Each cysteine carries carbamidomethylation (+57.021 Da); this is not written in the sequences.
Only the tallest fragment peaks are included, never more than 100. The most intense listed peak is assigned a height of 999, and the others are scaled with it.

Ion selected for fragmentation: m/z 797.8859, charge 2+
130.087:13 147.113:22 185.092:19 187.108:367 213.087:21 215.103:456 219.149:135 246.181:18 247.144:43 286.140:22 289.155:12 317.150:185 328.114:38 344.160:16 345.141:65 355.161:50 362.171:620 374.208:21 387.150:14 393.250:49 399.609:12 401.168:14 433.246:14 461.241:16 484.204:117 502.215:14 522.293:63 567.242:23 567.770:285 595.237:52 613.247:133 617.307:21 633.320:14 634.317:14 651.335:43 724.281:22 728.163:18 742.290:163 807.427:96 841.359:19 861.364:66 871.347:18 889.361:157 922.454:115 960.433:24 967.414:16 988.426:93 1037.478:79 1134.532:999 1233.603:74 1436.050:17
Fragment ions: 147.11: y(1) +K, 246.18: y(2) +V, 393.25: y(3) +F, 522.29: y(4) +E, 651.34: y(5) +E, 807.43: y(6) +K[+27.9949], 922.45: y(7) +D, 1037.48: y(8) +D, 1134.53: y(9) +P, 567.77: y(9)++, 1233.60: y(10) +V, 617.31: y(10)++, 215.10: b(2) +DV, 362.17: b(3) +F, 461.24: b(4) +V, 130.09: y(1)-NH3, 633.32: y(5)-H2O, 344.16: b(3)-H2O, 187.11: a(2), 433.25: a(4), 185.09: int PD-CO, 213.09: int PD, 219.15: int VF-CO, 247.14: int VF, 286.14: int K[+27.9949]E, 328.11: int PDD, 387.15: int DDK[+27.9949], 401.17: int DK[+27.9949]E, 484.20: int PDDK[+27.9949], 613.25: int PDDK[+27.9949]E, 742.29: int PDDK[+27.9949]EE
Sequences that fit:
- DVFVPDDK[+27.9949]EEFVK 90%
Modifications: formylation on K8 | Calculated mass: 1593.7563 Da | Cleavages seen: 11 of 12 | From protein: Myosin-7 (Myh7, Q91Z83) | Protein positions: 36-48 | Taxon: Mus musculus | Stretches of unproven order: D1-V2

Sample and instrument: Material from Mus musculus was analysed. Experimental condition: material: soleus muscle fiber sarcoplasm, laser-microdissected; extract: tryptic digest. Enzyme used for proteolysis: trypsin. Instrument of acquisition: Q Exactive.